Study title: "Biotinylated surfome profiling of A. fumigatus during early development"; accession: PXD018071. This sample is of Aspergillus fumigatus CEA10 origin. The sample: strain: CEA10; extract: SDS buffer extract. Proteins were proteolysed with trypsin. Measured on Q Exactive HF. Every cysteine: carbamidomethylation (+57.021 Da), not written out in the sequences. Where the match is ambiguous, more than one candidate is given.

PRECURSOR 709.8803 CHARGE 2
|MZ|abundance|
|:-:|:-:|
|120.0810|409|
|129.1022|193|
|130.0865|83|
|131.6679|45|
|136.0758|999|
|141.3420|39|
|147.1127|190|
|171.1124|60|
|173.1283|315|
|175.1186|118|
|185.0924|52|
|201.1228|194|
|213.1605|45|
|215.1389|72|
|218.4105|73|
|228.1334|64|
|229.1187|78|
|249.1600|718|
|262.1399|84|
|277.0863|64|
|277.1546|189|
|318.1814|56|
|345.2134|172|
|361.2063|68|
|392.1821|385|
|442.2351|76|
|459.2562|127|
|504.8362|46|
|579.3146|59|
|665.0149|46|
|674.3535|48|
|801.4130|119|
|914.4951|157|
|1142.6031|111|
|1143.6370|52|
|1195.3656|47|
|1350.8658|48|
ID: YIDIINLDNPTK (confidence 0.99)
Monoisotopic mass: 1417.7453 Da | Precursor mass error: +0.5 ppm | Share of listed intensity explained: 66% | Bonds covered: 7 of 11 | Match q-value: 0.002 | Taxon: Aspergillus fumigatus
Ion assignments: 147.1127 (y1 +K), 345.2134 (y3 +PT), 459.2562 (y4 +N), 801.4130 (y7 +NLD), 914.4951 (y8 +I), 1142.6031 (y10 +DI), 277.1546 (b2 +YI), 392.1821 (b3 +D), 129.1022 (y1-H2O), 130.0865 (y1-NH3), 249.1600 (a2), 201.1228 (internal ID-CO), 228.1334 (internal IN), 229.1187 (internal ID), 136.0758 (immonium Y)